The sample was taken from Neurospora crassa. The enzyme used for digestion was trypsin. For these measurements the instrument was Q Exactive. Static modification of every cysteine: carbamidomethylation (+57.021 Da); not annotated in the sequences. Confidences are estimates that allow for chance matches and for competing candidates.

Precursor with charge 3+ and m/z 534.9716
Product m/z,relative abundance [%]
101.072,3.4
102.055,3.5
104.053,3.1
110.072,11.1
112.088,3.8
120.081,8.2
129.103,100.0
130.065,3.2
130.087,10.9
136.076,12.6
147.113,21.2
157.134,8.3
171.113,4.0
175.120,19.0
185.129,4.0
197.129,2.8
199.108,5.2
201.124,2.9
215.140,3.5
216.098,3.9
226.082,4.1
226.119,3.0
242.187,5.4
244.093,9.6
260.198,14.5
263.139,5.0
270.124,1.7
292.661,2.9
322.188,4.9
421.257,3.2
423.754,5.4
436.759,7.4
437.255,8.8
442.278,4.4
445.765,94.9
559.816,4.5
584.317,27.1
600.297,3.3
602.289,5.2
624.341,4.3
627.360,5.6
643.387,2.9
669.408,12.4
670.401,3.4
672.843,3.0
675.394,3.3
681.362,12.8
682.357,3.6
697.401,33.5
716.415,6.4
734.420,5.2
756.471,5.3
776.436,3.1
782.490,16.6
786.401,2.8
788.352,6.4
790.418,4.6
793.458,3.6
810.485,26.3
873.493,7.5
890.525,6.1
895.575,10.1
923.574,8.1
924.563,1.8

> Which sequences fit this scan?
  IKNELDPTLTFRR 99%

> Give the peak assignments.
{"102.06": "immonium E", "112.09": "immonium R-NH3", "120.08": "immonium F", "175.12": "y1+", "242.19": "b2+", "436.76": "y7-H2O++", "437.26": "y7-NH3++", "445.77": "y7++", "559.82": "y9++", "624.34": "y10++", "672.84": "y11-NH3++", "675.39": "y5-NH3+", "681.36": "y11++", "716.42": "internal PTLTFR", "776.44": "y6-NH3+", "793.46": "y6+", "873.49": "y7-NH3+", "890.53": "y7+"}